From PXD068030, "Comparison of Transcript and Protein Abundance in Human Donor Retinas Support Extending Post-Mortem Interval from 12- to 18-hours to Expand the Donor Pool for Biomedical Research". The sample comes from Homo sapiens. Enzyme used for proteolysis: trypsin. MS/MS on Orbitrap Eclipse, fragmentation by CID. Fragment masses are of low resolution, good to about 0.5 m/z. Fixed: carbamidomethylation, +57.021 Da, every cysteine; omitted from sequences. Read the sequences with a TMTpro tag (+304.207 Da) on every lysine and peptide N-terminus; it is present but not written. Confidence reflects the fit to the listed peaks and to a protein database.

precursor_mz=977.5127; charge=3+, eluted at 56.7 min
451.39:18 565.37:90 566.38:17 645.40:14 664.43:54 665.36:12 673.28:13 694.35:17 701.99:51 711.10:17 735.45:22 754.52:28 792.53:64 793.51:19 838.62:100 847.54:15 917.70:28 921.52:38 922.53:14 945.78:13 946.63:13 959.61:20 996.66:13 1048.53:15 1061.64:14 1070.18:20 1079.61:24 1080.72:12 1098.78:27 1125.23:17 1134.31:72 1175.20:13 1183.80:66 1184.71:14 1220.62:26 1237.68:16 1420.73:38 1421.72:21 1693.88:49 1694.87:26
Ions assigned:
451.39 y1 or a2
565.37 y2
566.38 y2 isotope
664.43 y3
665.36 y3 isotope
694.35 b4
701.99 b12-H2O++
711.10 b12++
735.45 y4
754.52 b13++
792.53 y5
793.51 y5 isotope
838.62 b15-H2O++
847.54 b15++
917.70 b17-H2O++
921.52 y6
922.53 y6 isotope
996.66 b19-H2O++
1048.53 b8
1061.64 y8-H2O or y20-H2O++
1070.18 b20++
1079.61 y8
1080.72 y8 isotope
1098.78 b21++
1125.23 b22-H2O++
1134.31 b22++
1183.80 b23++
1220.62 b10
1237.68 y10
1420.73 b12
1421.72 b12 isotope
1693.88 b15
1694.87 b15 isotope
Assignment: SSQSPAGETASISSVSASAEGAVNK, probability 0.99
Theoretical neutral mass: 2929.5126 Da
Intensity explained: 91%
Bond coverage: 12 of 24
Species: Homo sapiens